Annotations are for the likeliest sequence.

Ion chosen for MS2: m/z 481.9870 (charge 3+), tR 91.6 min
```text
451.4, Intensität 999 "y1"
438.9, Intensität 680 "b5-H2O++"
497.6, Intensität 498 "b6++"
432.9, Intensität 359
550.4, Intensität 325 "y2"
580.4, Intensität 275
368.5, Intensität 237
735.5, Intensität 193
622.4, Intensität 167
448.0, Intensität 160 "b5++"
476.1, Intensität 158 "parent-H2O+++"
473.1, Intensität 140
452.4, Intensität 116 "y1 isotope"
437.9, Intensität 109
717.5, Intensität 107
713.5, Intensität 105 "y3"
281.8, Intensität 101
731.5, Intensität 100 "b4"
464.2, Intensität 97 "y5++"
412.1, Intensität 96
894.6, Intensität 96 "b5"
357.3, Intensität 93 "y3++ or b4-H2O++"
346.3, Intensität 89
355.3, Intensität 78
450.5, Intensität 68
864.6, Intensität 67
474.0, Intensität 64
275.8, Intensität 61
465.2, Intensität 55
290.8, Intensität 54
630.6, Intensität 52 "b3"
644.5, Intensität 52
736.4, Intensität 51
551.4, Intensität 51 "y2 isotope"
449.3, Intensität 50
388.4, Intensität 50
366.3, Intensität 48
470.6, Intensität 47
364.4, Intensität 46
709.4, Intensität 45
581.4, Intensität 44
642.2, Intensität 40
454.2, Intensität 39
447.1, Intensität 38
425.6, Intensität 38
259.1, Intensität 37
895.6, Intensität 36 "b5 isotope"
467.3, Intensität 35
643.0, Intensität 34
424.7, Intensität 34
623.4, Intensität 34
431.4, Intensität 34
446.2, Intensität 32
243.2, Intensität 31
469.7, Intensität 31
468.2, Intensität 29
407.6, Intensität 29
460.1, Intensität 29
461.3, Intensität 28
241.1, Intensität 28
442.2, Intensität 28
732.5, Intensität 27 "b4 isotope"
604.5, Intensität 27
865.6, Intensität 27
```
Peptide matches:
- (+304.21)-LVLTYVK(+304.21), confident
Theoretical neutral mass: 1442.9358 Da | Intensity explained: 51% | Bond coverage: 5 of 6 | Observed mass: 1442.939 Da | Residues the ladder does not order: L1-V2

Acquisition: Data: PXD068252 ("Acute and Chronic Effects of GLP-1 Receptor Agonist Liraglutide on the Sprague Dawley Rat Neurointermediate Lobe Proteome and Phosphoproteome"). Sample source (organism): Rattus norvegicus. Experimental condition: material: neurointermediate lobe of pituitary; strain: Sprague Dawley; fraction: 10. The digesting enzyme was trypsin. Peptides were fragmented with CID and the spectra were recorded on Orbitrap Fusion Lumos. Fragment tolerance: 0.5 m/z.